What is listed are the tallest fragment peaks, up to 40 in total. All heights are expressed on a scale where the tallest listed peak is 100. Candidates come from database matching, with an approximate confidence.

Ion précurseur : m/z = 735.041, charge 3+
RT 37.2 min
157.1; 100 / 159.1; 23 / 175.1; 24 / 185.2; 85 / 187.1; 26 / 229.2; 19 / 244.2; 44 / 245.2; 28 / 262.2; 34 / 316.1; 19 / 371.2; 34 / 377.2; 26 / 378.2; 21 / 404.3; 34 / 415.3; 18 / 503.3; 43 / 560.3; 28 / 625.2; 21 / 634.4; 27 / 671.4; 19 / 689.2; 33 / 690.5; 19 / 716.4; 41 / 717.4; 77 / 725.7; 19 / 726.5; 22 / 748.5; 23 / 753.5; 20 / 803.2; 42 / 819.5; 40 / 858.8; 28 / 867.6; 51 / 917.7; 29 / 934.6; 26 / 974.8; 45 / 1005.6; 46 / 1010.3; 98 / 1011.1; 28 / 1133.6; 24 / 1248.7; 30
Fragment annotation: y1 (175.1) | y2 (262.2) | y4 (404.3) | y5 (503.3) | y6 (634.4) | y7 (748.5) | y8 (819.5) | y9 (934.6) | y10 (1005.6) | y11 (1133.6) | y12 (1248.7) | y12++ (625.2) | y13++ (689.2) | y14++ (753.5) | y15++ (803.2) | y16++ (867.6) | y18++ (974.8) | y19++ (1010.3) | b2 (185.2) | b4 (371.2) | y2-H2O (244.2) | y3-NH3 (316.1) | a2 or y1-H2O (157.1)
Suggested sequence: ALADVEVEKDKADANMVAASR (prob. 0.99)
Mods: none
Share of listed intensity explained: 67%
Cleavages seen: 18 of 20
From protein: Kinesin-like protein, putative (Tb11.01.2530, Q383K3)
Residues the ladder does not order: A1-L2

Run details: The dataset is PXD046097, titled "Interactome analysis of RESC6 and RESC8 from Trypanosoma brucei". Sample species: Trypanosoma brucei. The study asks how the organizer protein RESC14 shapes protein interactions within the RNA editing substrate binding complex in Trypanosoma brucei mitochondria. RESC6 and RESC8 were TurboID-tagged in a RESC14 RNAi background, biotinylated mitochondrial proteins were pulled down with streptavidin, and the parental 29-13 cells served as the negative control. Sample conditions: strain: procyclic form 29-13; material: mitochondrial extract; extract: streptavidin pulldown of biotinylated proteins; genotype: RESC8-TurboID, RESC14 RNAi. Enzymatic digestion was performed using trypsin. Fragmentation by HCD; spectra measured on Orbitrap Fusion Lumos. Fragment masses are of low resolution, good to about 0.5 m/z.